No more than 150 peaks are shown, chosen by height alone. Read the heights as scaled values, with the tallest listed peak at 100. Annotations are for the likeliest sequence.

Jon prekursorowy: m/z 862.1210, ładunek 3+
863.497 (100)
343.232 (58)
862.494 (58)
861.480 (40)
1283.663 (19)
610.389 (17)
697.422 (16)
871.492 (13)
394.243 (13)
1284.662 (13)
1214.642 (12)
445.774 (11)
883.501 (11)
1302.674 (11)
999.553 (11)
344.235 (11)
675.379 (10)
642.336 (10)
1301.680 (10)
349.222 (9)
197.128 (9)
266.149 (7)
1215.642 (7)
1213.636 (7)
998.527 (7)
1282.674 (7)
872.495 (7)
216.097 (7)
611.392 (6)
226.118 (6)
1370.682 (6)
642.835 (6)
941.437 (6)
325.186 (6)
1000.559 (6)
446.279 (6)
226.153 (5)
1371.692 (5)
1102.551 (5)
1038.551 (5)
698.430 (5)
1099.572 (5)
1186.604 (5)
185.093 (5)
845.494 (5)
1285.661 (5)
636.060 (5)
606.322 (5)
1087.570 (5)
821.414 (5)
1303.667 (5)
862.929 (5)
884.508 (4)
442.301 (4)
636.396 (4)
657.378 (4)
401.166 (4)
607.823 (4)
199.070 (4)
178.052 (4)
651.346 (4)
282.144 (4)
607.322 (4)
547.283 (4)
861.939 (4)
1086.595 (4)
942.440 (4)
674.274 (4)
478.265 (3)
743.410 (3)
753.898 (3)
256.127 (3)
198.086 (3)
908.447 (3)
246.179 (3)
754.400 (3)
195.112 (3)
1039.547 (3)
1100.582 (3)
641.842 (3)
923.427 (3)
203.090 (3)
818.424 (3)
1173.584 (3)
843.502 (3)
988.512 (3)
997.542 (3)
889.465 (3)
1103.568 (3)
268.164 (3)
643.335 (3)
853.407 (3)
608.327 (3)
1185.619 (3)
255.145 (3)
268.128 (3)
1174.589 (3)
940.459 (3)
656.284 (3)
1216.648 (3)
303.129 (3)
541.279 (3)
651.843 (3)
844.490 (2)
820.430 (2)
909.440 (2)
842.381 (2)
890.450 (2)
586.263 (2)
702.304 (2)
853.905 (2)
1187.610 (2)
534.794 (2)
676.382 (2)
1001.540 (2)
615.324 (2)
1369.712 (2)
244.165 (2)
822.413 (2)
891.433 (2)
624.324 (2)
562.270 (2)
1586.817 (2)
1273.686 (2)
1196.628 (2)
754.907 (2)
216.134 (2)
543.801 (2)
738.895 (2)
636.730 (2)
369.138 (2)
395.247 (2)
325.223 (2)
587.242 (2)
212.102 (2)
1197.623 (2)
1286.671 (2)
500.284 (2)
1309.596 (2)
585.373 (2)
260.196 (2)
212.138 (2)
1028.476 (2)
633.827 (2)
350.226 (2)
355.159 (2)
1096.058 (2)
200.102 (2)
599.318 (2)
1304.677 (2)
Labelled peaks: 246.179: y2 | 343.232: y3 | 442.301: y4 | 610.389: y6 | 697.422: y7 | 349.222: y7^2+ | 883.501: y8 | 998.527: y9 | 1099.572: y10 | 1186.604: y11 | 1283.663: y12 | 642.336: y12^2+ | 1370.682: y13 | 1096.058: y21^2+ | 226.153: b2 | 394.243: b4 | 675.379: b7 | 871.492: b9 | 999.553: b10 | 500.284: b10^2+ | 1086.595: b11 | 543.801: b11^2+ | 1214.642: b12 | 607.823: b12^2+ | 1301.680: b13 | 651.346: b13^2+ | 1586.817: b16 | 325.223: y3-18 | 541.279: y10-18^2+ | 633.827: y12-17^2+ | 657.378: b7-18 | 534.794: b11-18^2+ | 1196.628: b12-18 | 599.318: b12-17^2+ | 843.502: a9 | 1273.686: a13 | 185.093: int(PS) | 195.112: int(PP) | 197.128: int(PV) | 198.086: int(QS-18) | 216.097: int(QS) | 256.127: int(SPA) | 266.149: int(PPA) | 268.164: int(PAV) | 282.144: int(PPS) | 303.129: int(SQS) | 325.186: int(PVQ) | 401.166: int(PSTN(deam)) | 478.265: int(PPSPV) | 547.283: int(PPAPPS) | 587.242: int(PSTN(deam)W) | 606.322: int(PPSPVQ) | 674.274: int(PSTN(deam)WS) | 344.235: y3 isotope | 395.247: b4 isotope | 607.322: int(PPSPVQ) isotope | 608.327: b12^2+ isotope | 611.392: y6 isotope | 642.835: y12^2+ isotope | 643.335: y12^2+ 2nd isotope | 651.843: b13^2+ isotope | 676.382: b7 isotope | 698.430: y7 isotope | 872.495: b9 isotope | 884.508: y8 isotope | 1000.559: b10 isotope | 1100.582: y10 isotope | 1187.610: y11 isotope | 1197.623: b12-18 isotope | 1215.642: b12 isotope | 1216.648: b12 2nd isotope | 1284.662: y12 isotope | 1285.661: y12 2nd isotope | 1286.671: y12 3rd isotope | 1302.674: b13 isotope | 1303.667: b13 2nd isotope | 1304.677: b13 3rd isotope | 1371.692: y13 isotope
Ranked matches:
1. KPPAPPSPVQSQSPSTN(deam)WSPAVPVK (high)
2. KPPAPPSPVQSQSPSTNWSPAVPVK isolated at M+1 (very low)
Modifications: deamidation on N17
Calculated monoisotopic mass: 2583.3333 Da
Precursor mass error: +3.0 ppm
Cleavages seen: 17 of 24
Source protein: Serine/arginine repetitive matrix protein 1 (SRRM1, Q8IYB3)
Organism: Homo sapiens
Neutral mass: 2583.341 Da
Stretches of unproven order: K1-P2, P3-A4, P5-S7, P8-V9, P20-A21, V24-K25

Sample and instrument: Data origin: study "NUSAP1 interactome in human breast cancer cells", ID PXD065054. Origin (species): Homo sapiens. Flag-tagged NUSAP1 was immunoprecipitated from MG132-treated triple-negative breast cancer cells to identify its binding partners. The interactome was used to find transcriptional corepressors that link NUSAP1 to HIF repression. Experimental condition: strain: MDA-MB-231; material: cell lysate; genotype: stable Flag-NUSAP1 expression; health: triple-negative breast cancer; treatment: MG132; dose: 10 µM; time: 6 h; extract: anti-Flag immunoprecipitation. Digestion enzyme: trypsin. The measurements used Q Exactive HF as the mass spectrometer and HCD for fragmentation.